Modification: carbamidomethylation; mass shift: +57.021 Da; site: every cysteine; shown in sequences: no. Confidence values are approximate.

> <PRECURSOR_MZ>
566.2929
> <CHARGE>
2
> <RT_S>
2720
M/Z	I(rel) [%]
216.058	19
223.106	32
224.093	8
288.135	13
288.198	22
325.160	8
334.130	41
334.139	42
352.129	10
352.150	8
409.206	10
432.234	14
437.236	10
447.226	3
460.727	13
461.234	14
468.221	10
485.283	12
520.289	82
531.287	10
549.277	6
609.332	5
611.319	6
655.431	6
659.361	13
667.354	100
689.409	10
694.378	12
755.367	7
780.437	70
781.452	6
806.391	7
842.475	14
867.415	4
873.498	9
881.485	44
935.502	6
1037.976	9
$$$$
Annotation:
a2	223.106
b3-H2O	334.139
b3	352.150
b4-H2O	447.226
y4	520.289
y5	667.354
y6	780.437
y7	881.485
Candidate: SYTIFPFTR
ID confidence: 99%
PTMs: none | Chemical formula: C55H78N12O14 | Calculated monoisotopic mass: 1130.5760 Da | Precursor error: -4.2 ppm | Share of listed intensity explained: 53% | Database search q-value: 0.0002 | From protein: Flagellar biosynthetic protein FliR (fliR, Q45975) | Location: 152-160 | Protein's organism: Caulobacter vibrioides | Neutral mass: 1130.571 Da

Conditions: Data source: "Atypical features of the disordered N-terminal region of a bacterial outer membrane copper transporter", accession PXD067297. Sample species: Caulobacter vibrioides NA1000. Recorded for this sample: strain: NA1000; medium: PYE. The sample was digested using trypsin. Data were collected on timsTOF Pro.